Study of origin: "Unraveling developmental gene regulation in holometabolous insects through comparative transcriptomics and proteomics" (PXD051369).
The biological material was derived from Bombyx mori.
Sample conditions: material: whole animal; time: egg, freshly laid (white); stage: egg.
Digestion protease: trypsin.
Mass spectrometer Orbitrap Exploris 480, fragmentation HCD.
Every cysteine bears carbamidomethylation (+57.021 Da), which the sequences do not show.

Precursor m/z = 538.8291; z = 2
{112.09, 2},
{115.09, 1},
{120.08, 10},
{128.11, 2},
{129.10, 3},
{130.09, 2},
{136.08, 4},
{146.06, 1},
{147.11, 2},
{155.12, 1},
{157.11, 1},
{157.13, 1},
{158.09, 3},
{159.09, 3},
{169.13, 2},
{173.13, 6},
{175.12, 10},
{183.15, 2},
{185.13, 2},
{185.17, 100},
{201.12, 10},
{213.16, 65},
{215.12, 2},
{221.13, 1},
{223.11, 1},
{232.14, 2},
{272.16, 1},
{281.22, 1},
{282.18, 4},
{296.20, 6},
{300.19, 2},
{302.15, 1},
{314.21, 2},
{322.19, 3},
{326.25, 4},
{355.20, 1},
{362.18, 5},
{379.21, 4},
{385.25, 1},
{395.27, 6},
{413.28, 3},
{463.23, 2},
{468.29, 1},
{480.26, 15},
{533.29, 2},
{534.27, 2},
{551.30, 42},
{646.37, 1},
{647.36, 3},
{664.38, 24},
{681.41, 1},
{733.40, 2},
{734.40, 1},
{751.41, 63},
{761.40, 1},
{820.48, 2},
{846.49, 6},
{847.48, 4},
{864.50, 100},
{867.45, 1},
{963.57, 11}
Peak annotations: 112.09 -> Imm-R-NH3, 120.08 -> Imm-F, 157.11 -> y1-H2O, 157.13 -> int. IA-CO, 158.09 -> y1-NH3, 173.13 -> int. LS-CO, 175.12 -> y1, 185.13 -> int. IA, 185.17 -> a2, 201.12 -> int. LS, 213.16 -> b2, 215.12 -> y2-NH3, 232.14 -> y2, 272.16 -> int. SIA, 282.18 -> int. VLS-H2O, 296.20 -> int. LSI-H2O, 300.19 -> int. VLS, 314.21 -> int. LSI, 326.25 -> b3, 362.18 -> y3-NH3, 379.21 -> y3, 385.25 -> int. LSIA, 395.27 -> b4-H2O, 413.28 -> b4, 463.23 -> y4-NH3, 480.26 -> y4, 533.29 -> y5-H2O, 534.27 -> y5-NH3, 551.30 -> y5, 646.37 -> y6-H2O, 647.36 -> y6-NH3, 664.38 -> y6, 733.40 -> y7-H2O, 751.41 -> y7, 846.49 -> y8-H2O, 864.50 -> y8, 963.57 -> y9
Peptide call: IVLSIATFGR [99%]
Modified residues: none
Formula: C50H85N13O13
Error: +4.3 ppm
Matched intensity: 92%
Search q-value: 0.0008
Stretches of unproven order: none